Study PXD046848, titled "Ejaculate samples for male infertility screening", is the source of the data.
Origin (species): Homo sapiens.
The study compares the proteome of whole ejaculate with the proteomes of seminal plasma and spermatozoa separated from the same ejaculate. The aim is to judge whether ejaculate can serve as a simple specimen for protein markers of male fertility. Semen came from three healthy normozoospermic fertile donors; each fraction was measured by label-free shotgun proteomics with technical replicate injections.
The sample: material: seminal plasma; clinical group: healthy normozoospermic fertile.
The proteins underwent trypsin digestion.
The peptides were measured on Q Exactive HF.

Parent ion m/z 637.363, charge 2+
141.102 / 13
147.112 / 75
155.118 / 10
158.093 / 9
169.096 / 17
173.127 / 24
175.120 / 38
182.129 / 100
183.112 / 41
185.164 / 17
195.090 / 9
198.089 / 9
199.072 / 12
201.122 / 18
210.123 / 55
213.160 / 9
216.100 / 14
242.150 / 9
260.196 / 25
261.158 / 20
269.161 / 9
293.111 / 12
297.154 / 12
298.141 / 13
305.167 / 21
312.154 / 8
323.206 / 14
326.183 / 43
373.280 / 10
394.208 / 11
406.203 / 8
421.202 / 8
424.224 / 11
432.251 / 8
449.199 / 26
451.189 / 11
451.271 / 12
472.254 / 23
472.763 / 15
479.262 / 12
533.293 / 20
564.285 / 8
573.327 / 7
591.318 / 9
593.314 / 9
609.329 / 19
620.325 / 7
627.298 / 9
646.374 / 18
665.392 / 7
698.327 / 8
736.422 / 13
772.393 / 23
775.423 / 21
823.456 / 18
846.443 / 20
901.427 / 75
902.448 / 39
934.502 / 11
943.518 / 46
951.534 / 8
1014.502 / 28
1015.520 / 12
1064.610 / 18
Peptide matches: no peptide assigned
Measured neutral mass: 1272.711 Da